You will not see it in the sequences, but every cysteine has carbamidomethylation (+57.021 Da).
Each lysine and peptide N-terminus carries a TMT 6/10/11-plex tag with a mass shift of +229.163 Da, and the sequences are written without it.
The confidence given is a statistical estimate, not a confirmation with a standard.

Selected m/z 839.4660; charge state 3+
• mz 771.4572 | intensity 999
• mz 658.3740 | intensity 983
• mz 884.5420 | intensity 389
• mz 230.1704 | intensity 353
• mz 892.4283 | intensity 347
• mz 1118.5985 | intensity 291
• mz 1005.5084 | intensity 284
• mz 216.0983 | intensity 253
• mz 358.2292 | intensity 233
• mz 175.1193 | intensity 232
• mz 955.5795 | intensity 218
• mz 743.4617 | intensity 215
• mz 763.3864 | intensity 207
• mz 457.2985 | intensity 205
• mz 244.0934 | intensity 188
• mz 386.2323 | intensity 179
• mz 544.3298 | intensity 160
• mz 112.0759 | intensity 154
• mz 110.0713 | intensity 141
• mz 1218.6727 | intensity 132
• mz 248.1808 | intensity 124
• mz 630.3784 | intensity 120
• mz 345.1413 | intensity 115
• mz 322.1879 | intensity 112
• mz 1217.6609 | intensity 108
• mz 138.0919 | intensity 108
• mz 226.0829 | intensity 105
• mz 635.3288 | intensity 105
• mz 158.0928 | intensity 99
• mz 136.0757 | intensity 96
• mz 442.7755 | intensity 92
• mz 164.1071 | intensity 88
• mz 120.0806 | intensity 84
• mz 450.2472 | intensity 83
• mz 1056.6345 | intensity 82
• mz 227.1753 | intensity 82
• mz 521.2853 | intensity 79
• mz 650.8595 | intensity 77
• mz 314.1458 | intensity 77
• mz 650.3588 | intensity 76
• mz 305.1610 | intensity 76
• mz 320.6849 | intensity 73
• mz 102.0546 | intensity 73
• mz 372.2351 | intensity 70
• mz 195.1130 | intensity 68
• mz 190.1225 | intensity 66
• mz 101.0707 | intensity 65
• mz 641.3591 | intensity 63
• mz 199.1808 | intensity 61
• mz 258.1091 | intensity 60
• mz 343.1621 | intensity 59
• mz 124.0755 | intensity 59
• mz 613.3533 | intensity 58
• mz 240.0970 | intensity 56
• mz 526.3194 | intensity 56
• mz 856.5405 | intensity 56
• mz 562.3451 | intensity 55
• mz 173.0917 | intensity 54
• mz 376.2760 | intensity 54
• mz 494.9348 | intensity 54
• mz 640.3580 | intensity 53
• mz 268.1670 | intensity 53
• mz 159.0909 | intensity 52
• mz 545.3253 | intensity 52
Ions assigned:
- y1 +R, 175.1193
- y2 +F, 322.1879
- y3 +Q, 450.2472
- y4 +A, 521.2853
- y5 +N, 635.3288
- y6 +Q, 763.3864
- y7 +E, 892.4283
- y8 +L, 1005.5084
- y9 +L, 1118.5985
- y10 +V, 1217.6609
- b1 +Q, 358.2292
- b2 +V, 457.2985
- b3 +S, 544.3298
- b4 +N, 658.3740
- b5 +L, 771.4572
- b6 +L, 884.5420
- b7 +A, 955.5795
- b8 +T, 1056.6345
- y1-NH3, 158.0928
- y2-NH3, 305.1610
- b3-H2O, 526.3194
- b4-H2O, 640.3580
- a4, 630.3784
- a5, 743.4617
- int(AT), 173.0917
- int(LL-CO), 199.1808
- int(TN), 216.0983
- int(NE-H2O), 226.0829
- int(LL), 227.1753
- int(EQ-H2O), 240.0970
- int(NE), 244.0934
- int(EQ), 258.1091
- int(QNA), 314.1458
- int(NEV), 343.1621
- int(TNE), 345.1413
- immonium Q, 101.0707
- immonium E, 102.0546
- immonium F, 120.0806
- intact tag, 230.1704
- y10 M+1, 1218.6727
Plausible peptides: {"QVSNLLATNEVLLEQNAQFR": "near certain, 99%"}
Mods: only the fixed ones | Elemental formula: C107[13C]4H183N30[15N]O35 | Calculated monoisotopic mass: 2515.3597 Da | Source protein: Zinc finger CCCH domain-containing protein 10 (Zc3h10, Q8R205) | Location: 258-277 | Taxon: Mus musculus | Measured neutral mass: 2515.376 Da | Order taken from the database: N9-E10

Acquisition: This sample is of Mus musculus origin. Experimental condition: strain: C3H/10T1/2; material: cell lysate; extract: 4xS1m aptamer RNA pulldown, RNase A eluate. The digest was prepared with trypsin. The spectra come from LTQ Orbitrap Elite, and fragmentation was by HCD.